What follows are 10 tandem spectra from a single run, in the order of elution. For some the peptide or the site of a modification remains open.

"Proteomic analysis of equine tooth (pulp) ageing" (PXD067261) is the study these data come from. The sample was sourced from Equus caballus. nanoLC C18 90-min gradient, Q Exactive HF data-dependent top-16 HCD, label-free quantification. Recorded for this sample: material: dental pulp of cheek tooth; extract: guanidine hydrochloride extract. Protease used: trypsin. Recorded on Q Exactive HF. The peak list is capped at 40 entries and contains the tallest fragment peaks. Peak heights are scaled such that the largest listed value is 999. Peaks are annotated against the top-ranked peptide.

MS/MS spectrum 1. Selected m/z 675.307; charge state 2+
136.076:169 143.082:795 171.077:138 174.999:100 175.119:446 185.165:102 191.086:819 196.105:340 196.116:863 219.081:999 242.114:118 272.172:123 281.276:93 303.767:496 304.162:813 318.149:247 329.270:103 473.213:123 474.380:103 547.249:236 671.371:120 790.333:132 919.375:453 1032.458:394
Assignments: y1 +R = 175.119; y2 +E = 304.162; y5 +AGD = 547.249; y7 +NE = 790.333; y8 +E = 919.375; y9 +I = 1032.458; b2 +SM = 219.081; b3 +V = 318.149; a2 = 191.086
Rank 1: SMVIENEAGDER, 99%

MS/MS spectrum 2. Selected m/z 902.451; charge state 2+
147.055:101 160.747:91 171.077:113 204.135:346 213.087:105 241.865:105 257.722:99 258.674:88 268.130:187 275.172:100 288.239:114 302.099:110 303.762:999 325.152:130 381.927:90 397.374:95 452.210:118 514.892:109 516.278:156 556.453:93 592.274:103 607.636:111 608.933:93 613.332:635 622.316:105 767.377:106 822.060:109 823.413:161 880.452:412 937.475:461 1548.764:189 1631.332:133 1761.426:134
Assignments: y2 +GK = 204.135; y3 +A = 275.172; y6 +P[Oxidation]GA = 516.278; y7 +P = 613.332; y10 +PP[Oxidation]G = 880.452; y11 +G = 937.475; y18 = 1548.764; y19^2 +P = 823.413; b7-H2O = 592.274; int(P[Oxidation]G) = 171.077; int(GPP[Oxidation]) = 268.130; int(GPP[Oxidation]G) = 325.152
Rank 1: TGPP[Oxidation]GPSGISGPP[Oxidation]GPP[Oxidation]GAAGK, 35%

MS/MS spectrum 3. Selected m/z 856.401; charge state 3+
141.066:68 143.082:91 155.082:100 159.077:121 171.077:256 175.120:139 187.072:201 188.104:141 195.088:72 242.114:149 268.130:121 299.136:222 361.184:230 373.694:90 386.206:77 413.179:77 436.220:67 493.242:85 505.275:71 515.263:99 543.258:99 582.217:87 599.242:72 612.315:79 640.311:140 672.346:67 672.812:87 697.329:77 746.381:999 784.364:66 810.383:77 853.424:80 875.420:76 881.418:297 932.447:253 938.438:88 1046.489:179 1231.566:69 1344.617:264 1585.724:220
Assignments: y1 +R = 175.120
Rank 1: FPEELTQTFM[Oxidation]SC[Carbamidomethyl]NLITGMFQR selected as M+1, 25%; alternatively FPEELTQTFM[Oxidation]SC[Carbamidomethyl]NLITGMFQ[Deamidated]R, 5%

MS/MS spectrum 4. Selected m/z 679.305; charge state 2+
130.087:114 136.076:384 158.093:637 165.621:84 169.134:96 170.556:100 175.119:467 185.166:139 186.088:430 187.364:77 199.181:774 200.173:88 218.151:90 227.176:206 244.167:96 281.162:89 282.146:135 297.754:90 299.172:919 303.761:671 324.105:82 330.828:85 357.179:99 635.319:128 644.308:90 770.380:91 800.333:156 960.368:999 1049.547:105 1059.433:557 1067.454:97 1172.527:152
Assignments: y1 +R = 175.119; y7 = 800.333; y8 +C[Carbamidomethyl] = 960.368; y9 +V = 1059.433; y10 +L = 1172.527; b2 +NA = 186.088; b3 +L = 299.172; b3-H2O = 281.162; b3-NH3 = 282.146; a2 = 158.093; immonium Y = 136.076
Rank 1: NALVC[Carbamidomethyl]TC[Carbamidomethyl]YGGSR, 90%

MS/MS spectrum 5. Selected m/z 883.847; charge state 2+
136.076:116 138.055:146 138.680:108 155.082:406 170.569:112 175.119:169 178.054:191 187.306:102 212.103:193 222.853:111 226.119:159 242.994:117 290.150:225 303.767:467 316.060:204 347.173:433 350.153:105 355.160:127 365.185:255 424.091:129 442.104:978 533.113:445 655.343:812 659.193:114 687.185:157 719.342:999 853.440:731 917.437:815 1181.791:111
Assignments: y3 +AM[Oxidation]K = 365.185; y6 +PQE = 719.342; y8 +PT = 917.437; b3 +C[Pyro-carbamidomethyl]GD = 316.060; b5 +C[Carbamidomethyl]G = 533.113; b7 +PG = 687.185; y3-H2O = 347.173; y6-CH4SO = 655.343; y8-CH4SO = 853.440; a7 = 659.193; int(GPG) = 212.103; int(PQE) = 355.160; immonium Y = 136.076
Rank 1: C[Pyro-carbamidomethyl]GDC[Carbamidomethyl]GPGYPTPQEAM[Oxidation]K, 35%

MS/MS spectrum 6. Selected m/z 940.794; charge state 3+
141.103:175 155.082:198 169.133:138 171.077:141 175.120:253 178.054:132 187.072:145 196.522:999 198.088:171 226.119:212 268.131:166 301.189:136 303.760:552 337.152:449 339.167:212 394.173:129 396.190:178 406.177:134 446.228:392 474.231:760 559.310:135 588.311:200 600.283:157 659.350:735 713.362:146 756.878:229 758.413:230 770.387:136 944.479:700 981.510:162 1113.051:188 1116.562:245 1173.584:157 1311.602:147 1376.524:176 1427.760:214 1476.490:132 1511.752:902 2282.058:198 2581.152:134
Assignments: y1 +R = 175.120; y4 +P[Oxidation]GE = 474.231; y6 +GK = 659.350; y7 +V = 758.413; y9 +GE = 944.479; y11 +TA = 1116.562; y12 +G = 1173.584; y16 = 1511.752; b2 +GE = 187.072; int(GPA) = 226.119; int(GPP[Oxidation]) = 268.131; int(AGPP[Oxidation]) = 339.167; int(P[Oxidation]GPAG) = 396.190
Rank 1: GEQGPAGPP[Oxidation]GFQGLP[Oxidation]GPAGTAGEVGKP[Oxidation]GER, 35%

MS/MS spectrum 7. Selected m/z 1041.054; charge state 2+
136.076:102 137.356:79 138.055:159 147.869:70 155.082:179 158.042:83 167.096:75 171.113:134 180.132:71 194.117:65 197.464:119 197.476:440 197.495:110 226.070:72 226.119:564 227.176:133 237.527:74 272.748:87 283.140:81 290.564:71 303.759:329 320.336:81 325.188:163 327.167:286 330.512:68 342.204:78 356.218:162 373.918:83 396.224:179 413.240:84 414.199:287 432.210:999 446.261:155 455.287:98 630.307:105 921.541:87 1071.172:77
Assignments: y5 = 432.210; y7 +PT = 630.307; b2 +II = 227.176; b3 +E = 356.218; b4 +V = 455.287; b9 = 921.541; y5-H2O = 414.199; int(PGA) = 226.119; int(PQV) = 325.188; int(TPGA) = 327.167; int(IEV) = 342.204; int(VAPQ) = 396.224; int(IEVA) = 413.240
Rank 1: IIEVAPQVATQSVNPTPGATS selected as M+1, 90%

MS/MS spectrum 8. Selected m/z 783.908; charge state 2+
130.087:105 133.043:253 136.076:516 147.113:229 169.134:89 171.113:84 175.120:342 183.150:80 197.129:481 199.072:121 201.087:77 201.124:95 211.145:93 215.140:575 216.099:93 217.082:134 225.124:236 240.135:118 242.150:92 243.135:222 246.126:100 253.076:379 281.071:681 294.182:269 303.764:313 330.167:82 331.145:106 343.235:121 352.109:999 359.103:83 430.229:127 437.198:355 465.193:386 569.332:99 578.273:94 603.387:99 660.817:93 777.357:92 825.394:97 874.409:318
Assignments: y1 +K = 147.113; y2 +F = 294.182; y5 +PLV = 603.387; b2 +C[Pyro-carbamidomethyl]H = 281.071; b3 +A = 352.109; b4 +I = 465.193; b5 +I = 578.273; y1-NH3 = 130.087; a2 = 253.076; a4 = 437.198
Rank 1: C[Pyro-carbamidomethyl]HAIIEEQPLVFK, 75%

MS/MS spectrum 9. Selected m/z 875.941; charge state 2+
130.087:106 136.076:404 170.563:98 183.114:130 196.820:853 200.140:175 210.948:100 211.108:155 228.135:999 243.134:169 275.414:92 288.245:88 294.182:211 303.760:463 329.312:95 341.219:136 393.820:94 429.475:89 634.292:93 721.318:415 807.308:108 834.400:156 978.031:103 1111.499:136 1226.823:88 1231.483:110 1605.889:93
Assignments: y2 +FK = 294.182; y7 = 721.318; y8 +L = 834.400; y10 +NY = 1111.499; b2 +LN = 228.135; b3 +L = 341.219; y1-NH3 = 130.087; b2-NH3 = 211.108; a2 = 200.140; int(LE) = 243.134; immonium Y = 136.076
Rank 1: LNLEAVNYLSAN[Ammonia-loss]GDFK, 35%

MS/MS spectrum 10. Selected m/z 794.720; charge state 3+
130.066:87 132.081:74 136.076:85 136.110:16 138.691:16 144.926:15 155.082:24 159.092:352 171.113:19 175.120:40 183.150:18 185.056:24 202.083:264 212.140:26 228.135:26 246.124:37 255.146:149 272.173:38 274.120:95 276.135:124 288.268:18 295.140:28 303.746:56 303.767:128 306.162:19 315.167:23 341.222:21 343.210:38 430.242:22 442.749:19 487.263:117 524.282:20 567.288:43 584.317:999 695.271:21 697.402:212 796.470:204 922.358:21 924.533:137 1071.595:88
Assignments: y1 +R = 175.120; y2 +P = 272.173; y5 +SAG = 487.263; y6 +P = 584.317; b2 +GP = 155.082; y2-NH3 = 255.146; y6-NH3 = 567.288; int(GSG) = 202.083; int(GVA) = 228.135
Rank 1: GPGVATDGSGTPEPTSPTSTPSAGPR selected as M+1, 55%